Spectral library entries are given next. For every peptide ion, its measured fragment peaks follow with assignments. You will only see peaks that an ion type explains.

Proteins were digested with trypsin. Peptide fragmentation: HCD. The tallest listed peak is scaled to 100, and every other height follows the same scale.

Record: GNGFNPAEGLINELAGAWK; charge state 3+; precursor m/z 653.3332
101.07:14 internal AG-CO
102.05:41 immonium E
120.08:100 immonium F
129.07:8 internal AG
129.10:43 y1-H2O
130.09:20 y1-NH3
141.10:13 internal PA-CO
143.12:22 internal GL-CO
147.11:42 y1
155.05:9 b2-NH3
157.13:18 internal LA-CO
159.08:7 internal EG-CO
159.09:40 immonium W
169.10:15 internal PA
171.11:7 internal GL
172.07:14 b2
173.09:11 internal AE-CO
185.13:9 internal LA
187.07:12 internal EG
200.14:9 internal IN-CO
201.09:9 internal AE
212.10:7 internal NP
215.14:22 internal EL-CO
216.10:11 internal NE-CO
226.08:10 internal NE-H2O
228.13:18 internal IN
229.09:12 b3
243.13:9 internal EL
244.09:26 internal NE
283.14:7 internal NPA
298.14:13 internal PAE
300.15:6 internal EGL
333.19:44 y2
355.16:16 internal PAEG
357.18:14 internal INE
404.23:9 y3
412.18:6 internal NPAE
461.25:49 y4
468.24:10 internal PAEGL
472.20:12 b5-H2O
473.18:13 b5-NH3
490.20:9 b5
532.29:64 y5
645.37:43 y6
774.42:24 y7
826.35:11 b9-H2O
827.34:16 b9-NH3
844.35:14 b9
871.43:11 y8-NH3
888.46:68 y8
939.43:12 b10-H2O
940.43:13 b10-NH3
957.44:20 b10
984.52:6 y9-NH3
1001.54:21 y9
1070.53:8 b11
1171.66:7 y11
Posterior probability: 99%

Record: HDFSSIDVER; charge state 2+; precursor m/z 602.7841
110.07:100 immonium H
120.08:1 immonium F
158.09:1 y1-NH3
175.12:15 y1
225.10:1 a2
229.12:1 internal ID
235.08:4 b2-H2O
235.11:1 internal FS
253.09:46 b2
263.10:1 internal DF
287.14:2 y2-NH3
304.16:1 y2
316.15:1 internal SID
382.15:10 b3-H2O
400.16:3 b3
403.18:2 internal SSID
403.23:17 y3
487.20:1 b4
501.23:1 y4-NH3
518.26:3 y4
556.21:1 b5-H2O
574.23:1 b5
593.78:5 precursor-H2O 2+
631.35:3 y5
718.37:7 y6
802.34:3 b7
805.41:17 y7
934.47:3 y8-H2O
935.46:1 y8-NH3
952.47:47 y8
1049.49:3 y9-H2O
1050.48:1 y9-NH3
1067.50:45 y9
Posterior probability: 99%

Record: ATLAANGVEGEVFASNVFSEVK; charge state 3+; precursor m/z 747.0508
102.05:16 immonium E
120.08:100 immonium F
129.10:6 y1-H2O
130.09:4 y1-NH3
145.10:3 a2
147.11:9 y1
173.09:3 b2
246.18:5 y2
268.17:11 b3-H2O
286.18:3 b3
298.10:3 internal EGE-H2O
301.15:2 internal SNV
316.12:2 internal EGE
339.20:3 b4-H2O
346.14:3 internal FSE-H2O
357.21:6 b4
364.15:2 internal FSE
462.26:7 y4
609.33:16 y5
681.36:2 b8-NH3
698.38:2 b8
708.40:5 y6
822.44:6 y7
909.47:17 y8
962.50:2 y9-H2O
980.51:16 y9
995.49:2 b11-H2O
1013.49:7 b11
1094.55:2 b12-H2O
1112.56:3 b12
1127.57:16 y10
1226.64:3 y11
Posterior probability: 99%

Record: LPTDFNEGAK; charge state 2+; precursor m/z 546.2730
120.08:7 immonium F
129.10:12 y1-H2O
130.09:8 y1-NH3
147.11:14 y1
171.11:19 internal PT-CO
181.10:2 internal PT-H2O
183.15:16 a2
199.07:2 internal TD-H2O
199.11:12 internal PT
211.14:9 b2
217.08:3 internal TD
218.15:5 y2
226.08:1 internal NE-H2O
244.09:5 internal NE
262.12:2 internal FN
275.17:19 y3
296.12:5 internal PTD-H2O
301.11:3 internal NEG
314.13:7 internal PTD
372.15:2 internal NEGA
386.20:3 y4-H2O
404.21:9 y4
432.20:1 y8-H2O 2+
461.21:3 internal PTDF
478.20:2 internal TDFN
480.72:3 y9-H2O 2+
489.73:61 y9 2+
501.23:2 y5-NH3
518.26:12 y5
575.25:2 internal PTDFN
665.33:28 y6
704.29:2 internal PTDFNE
780.35:48 y7
863.39:7 y8-H2O
864.37:2 y8-NH3
881.40:100 y8
960.44:3 y9-H2O
961.43:2 y9-NH3
978.45:24 y9
Posterior probability: 99%

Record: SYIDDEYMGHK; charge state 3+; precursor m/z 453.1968
102.06:7 immonium E
104.05:5 immonium M
110.07:14 immonium H
129.10:4 y1-H2O
130.09:3 y1-NH3
136.08:52 immonium Y
147.11:5 y1
167.09:3 internal GH-CO
195.09:10 internal GH
201.12:7 internal ID-CO
203.07:4 internal DD-CO
217.08:2 internal DE-CO
223.11:100 a2
229.12:5 internal ID
231.06:7 internal DD
245.08:3 internal DE
249.16:10 internal YI-CO
251.10:8 b2
266.16:4 y2-H2O
277.15:4 internal YI
284.17:9 y2
323.18:1 y3-H2O
326.13:4 internal MGH
341.19:16 y3
344.14:5 internal IDD
360.10:5 internal DDE
373.67:3 y6-H2O 2+
408.14:1 internal DEY
440.19:1 y7 2+
461.20:2 b4-H2O
472.23:13 y4
488.69:1 y8-H2O 2+
489.19:2 y8-NH3 2+
497.70:4 y8 2+
635.30:10 y5
705.27:3 b6-H2O
746.33:3 y6-H2O
764.34:7 y6
861.35:2 y7-H2O
879.37:13 y7
976.38:3 y8-H2O
994.39:28 y8
Posterior probability: 99%

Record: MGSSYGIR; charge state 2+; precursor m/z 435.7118
104.05:64 immonium M
175.12:23 y1
189.07:15 b2
328.20:9 y3-NH3
345.22:13 y3
508.29:12 y4
595.32:16 y5
682.35:29 y6
721.36:13 y7-H2O
739.37:100 y7
Posterior probability: 99%